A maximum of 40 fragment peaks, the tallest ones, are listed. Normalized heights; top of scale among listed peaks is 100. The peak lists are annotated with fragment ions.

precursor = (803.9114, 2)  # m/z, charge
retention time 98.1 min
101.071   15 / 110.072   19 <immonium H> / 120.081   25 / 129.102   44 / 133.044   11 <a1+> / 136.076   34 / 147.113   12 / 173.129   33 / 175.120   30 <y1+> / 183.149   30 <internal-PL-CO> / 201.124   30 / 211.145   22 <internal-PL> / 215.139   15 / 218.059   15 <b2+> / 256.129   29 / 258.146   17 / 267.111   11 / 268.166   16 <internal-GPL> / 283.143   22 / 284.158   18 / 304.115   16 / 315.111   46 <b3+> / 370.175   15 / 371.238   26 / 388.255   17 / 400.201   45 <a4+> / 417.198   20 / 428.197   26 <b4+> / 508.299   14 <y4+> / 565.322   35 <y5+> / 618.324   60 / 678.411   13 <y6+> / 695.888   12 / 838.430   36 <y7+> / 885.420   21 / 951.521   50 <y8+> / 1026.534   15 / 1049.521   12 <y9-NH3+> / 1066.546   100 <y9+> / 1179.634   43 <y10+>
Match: C(cam)GPLIDLC(cam)LGPHVR [near certain]
Modified residues: carbamidomethylation on C1 and carbamidomethylation on C8
Monoisotopic mass: 1605.8120 Da
Precursor error: -2.3 ppm
From protein: threonine--tRNA ligase (DPMN_048285, A0A9D4DAY6)
Protein positions: 228-241

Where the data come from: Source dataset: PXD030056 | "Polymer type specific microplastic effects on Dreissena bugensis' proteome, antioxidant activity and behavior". The sample was taken from Dreissena rostriformis bugensis. Quagga mussels (Dreissena bugensis) were exposed for nine days to microplastic particles of polyamide, polyethylene terephthalate, polystyrene or polylactic acid, or to ground mussel shell as a natural particle control. Behaviour, antioxidant enzyme activity and the digestive gland proteome were compared between exposure groups. The sample: material: digestive gland. The proteins were cleaved with trypsin. The instrument in this experiment was Q Exactive HF-X.